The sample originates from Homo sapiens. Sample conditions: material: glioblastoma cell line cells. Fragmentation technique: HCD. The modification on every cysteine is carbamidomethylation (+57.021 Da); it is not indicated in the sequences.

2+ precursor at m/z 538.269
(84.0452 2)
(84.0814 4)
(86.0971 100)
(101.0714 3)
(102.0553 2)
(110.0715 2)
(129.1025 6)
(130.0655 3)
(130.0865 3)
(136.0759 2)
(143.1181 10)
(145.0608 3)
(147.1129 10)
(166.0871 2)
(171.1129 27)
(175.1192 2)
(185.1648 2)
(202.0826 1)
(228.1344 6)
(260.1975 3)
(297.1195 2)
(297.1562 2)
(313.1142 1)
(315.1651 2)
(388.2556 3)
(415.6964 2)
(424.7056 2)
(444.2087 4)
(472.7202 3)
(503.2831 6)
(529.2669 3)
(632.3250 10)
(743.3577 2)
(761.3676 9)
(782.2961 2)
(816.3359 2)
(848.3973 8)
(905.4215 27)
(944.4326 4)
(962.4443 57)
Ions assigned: 86.0971: L/I immonium; 962.4443: y9; 905.4215: y8; 171.1129: b2; 147.1129: y1; 632.3250: y5; 143.1181: a2; 761.3676: y6; 848.3973: y7; 129.1025: y1-18; 228.1344: b3; 503.2831: y4; 84.0814: K-17 immonium; 944.4326: y9-18; 444.2087: b5; 388.2556: y3; 130.0865: y1-17; 472.7202: y9-18(2+); 101.0714: Q immonium; 529.2669: parent-18(2+); 260.1975: y2; 145.0608: internal GS; 102.0553: E immonium; 816.3359: b8; 84.0452: E-18 immonium; 315.1651: b4; 297.1562: b4-18; 424.7056: y7(2+); 415.6964: y7-18(2+); 743.3577: y6-18; 202.0826: internal GGS
Potential peptides:
1) LGGSQ[+0.9840]EDQIK: 0.99
PTMs: deamidation on Q5
Molecular formula: C44H74N12O19
Monoisotopic mass: 1074.5193 Da
Protein's organism: Homo sapiens
Residues the ladder does not order: none